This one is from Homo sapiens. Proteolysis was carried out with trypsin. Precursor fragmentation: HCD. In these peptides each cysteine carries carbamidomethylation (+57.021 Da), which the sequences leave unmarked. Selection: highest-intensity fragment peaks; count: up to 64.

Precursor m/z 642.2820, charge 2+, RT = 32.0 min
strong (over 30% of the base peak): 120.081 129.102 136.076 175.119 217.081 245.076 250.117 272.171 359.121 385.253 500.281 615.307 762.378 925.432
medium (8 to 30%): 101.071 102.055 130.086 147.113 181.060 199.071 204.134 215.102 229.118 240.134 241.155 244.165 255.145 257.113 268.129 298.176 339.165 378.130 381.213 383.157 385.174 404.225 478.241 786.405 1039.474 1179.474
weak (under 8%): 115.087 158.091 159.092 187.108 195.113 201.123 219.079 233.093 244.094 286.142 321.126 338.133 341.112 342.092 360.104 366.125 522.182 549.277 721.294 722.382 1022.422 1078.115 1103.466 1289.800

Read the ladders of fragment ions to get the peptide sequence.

Precursor m/z 642.2820, charge 2+, neutral mass 1282.549 Da.

y ladder (C-terminus first), start = water + proton (19.018):
y1 175.119: +156.101 = R
y2 272.171: +97.052 = P
y3 385.253: +113.082 = L/I
y4 500.281: +115.028 = D
y5 615.307: +115.026 = D
y6 762.378: +147.071 = F
y7 925.432: +163.054 = Y
y8 1039.474: +114.042 = N
Step from the final y ion to the whole peptide (MH+): 244.08 = tentatively D + E, or M(+15.99) + P, order unknown

b ladder as read from the N-terminus, with a proton (1.007) as the base:
b2 245.076: +244.069 = tentatively D + E, or M(+15.99) + P, order unknown
b3 359.121: +114.045 = N
b4 522.182: +163.061 = Y

That gives <244.069>NYFDDLPR; these steps do not settle the rest. Read L as L or I.

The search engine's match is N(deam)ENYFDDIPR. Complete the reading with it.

Gap 244.069 -> N(deam)E (244.070)
Total: 1282.547 Da calculated, 1282.549 Da from the precursor.

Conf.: confident, 99%
Annotated peaks:
* 102.055 = E immonium
* 120.081 = F immonium
* 136.076 = Y immonium
* 158.091 = y1-NH3
* 175.119 = y1
* 201.123 = internal DI-CO
* 217.081 = a2
* 229.118 = internal DI
* 244.094 = internal EN
* 245.076 = b2
* 255.145 = y2-NH3
* 272.171 = y2
* 341.112 = b3-H2O
* 342.092 = b3-NH3
* 359.121 = b3
* 378.130 = internal FDD
* 385.253 = y3
* 500.281 = y4
* 522.182 = b4
* 615.307 = y5
* 762.378 = y6
* 925.432 = y7
* 1039.474 = y8